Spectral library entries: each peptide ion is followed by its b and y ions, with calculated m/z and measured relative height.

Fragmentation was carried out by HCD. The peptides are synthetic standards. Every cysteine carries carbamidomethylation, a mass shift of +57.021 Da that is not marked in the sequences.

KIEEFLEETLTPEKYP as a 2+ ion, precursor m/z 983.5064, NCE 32
116.071 | 0.38 y(1)
242.186 | 0.24 b(2)
279.134 | 0.70 y(2)
371.229 | 0.22 b(3)
407.229 | 0.32 y(3)
633.324 | 0.68 y(5)
647.340 | 0.30 b(5)
667.348 | 0.22 b(11)²⁺
734.372 | 0.19 y(6)
760.424 | 0.30 b(6)
925.975 | 1.00 b(15)²⁺
1018.509 | 0.30 b(8)
1119.557 | 0.35 b(9)
1206.589 | 0.16 y(10)
1232.641 | 0.38 b(10)
1333.689 | 0.78 b(11)

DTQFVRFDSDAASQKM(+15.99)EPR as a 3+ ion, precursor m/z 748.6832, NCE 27
175.119 | 0.03 y(1)
217.082 | 0.02 b(2)
272.172 | 0.27 y(2)
338.676 | 0.02 y(5)²⁺
345.140 | 0.03 b(3)
401.214 | 0.02 y(3)
446.221 | 0.06 y(7)²⁺
481.740 | 0.03 y(8)²⁺
492.209 | 0.02 b(4)
517.258 | 0.12 y(9)²⁺
548.250 | 0.05 y(4)
606.270 | 0.04 b(10)²⁺
618.288 | 0.04 y(11)²⁺
641.789 | 0.05 b(11)²⁺
676.345 | 0.06 y(5)
677.307 | 0.04 b(12)²⁺
747.378 | 0.02 b(6)
749.336 | 1.00 y(13)²⁺
804.403 | 0.04 y(6)
876.920 | 0.02 y(15)²⁺
891.435 | 0.07 y(7)
922.418 | 0.01 b(16)²⁺
950.455 | 0.04 y(16)²⁺
962.472 | 0.02 y(8)
986.939 | 0.10 b(17)²⁺
1009.474 | 0.04 b(8)
1014.484 | 0.02 y(17)²⁺
1211.533 | 0.08 b(10)
1282.570 | 0.03 b(11)
1353.607 | 0.03 b(12)
1440.639 | 0.01 b(13)

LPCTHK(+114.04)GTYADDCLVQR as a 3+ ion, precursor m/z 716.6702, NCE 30
175.119 | 0.23 y(1)
211.144 | 0.12 b(2)
303.178 | 0.25 y(2)
338.184 | 0.04 y(5)²⁺
371.175 | 0.05 b(3)
402.246 | 0.36 y(3)
426.213 | 0.04 b(6)²⁺
454.724 | 0.03 b(7)²⁺
472.222 | 0.02 b(4)
505.248 | 0.12 b(8)²⁺
515.330 | 0.26 y(4)
586.779 | 0.09 b(9)²⁺
609.281 | 0.09 b(5)
622.298 | 0.08 b(10)²⁺
675.361 | 0.57 y(5)
679.812 | 0.06 b(11)²⁺
737.325 | 0.05 b(12)²⁺
770.365 | 0.12 y(12)²⁺
790.388 | 0.54 y(6)
817.340 | 0.09 b(13)²⁺
838.894 | 0.16 y(13)²⁺
851.419 | 0.06 b(6)
889.418 | 0.16 y(14)²⁺
905.415 | 1.00 y(7)
908.441 | 0.06 b(7)
969.433 | 0.41 y(15)²⁺
976.452 | 0.91 y(8)
1017.960 | 0.57 y(16)²⁺
1139.515 | 0.31 y(9)
1240.563 | 0.10 y(10)
1297.584 | 0.19 y(11)
1539.722 | 0.04 y(12)

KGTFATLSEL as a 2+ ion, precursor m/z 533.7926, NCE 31
132.102 | 1.00 y(1)
186.124 | 0.02 b(2)
261.145 | 0.10 y(2)
287.171 | 0.04 b(3)
303.666 | 0.02 b(6)²⁺
348.177 | 0.12 y(3)
360.208 | 0.01 b(7)²⁺
403.724 | 0.05 b(8)²⁺
434.240 | 0.07 b(4)
461.261 | 0.03 y(4)
468.245 | 0.02 b(9)²⁺
505.277 | 0.24 b(5)
562.308 | 0.02 y(5)
606.325 | 0.38 b(6)
719.409 | 0.59 b(7)
806.441 | 0.47 b(8)
881.461 | 0.01 y(8)
935.483 | 0.76 b(9)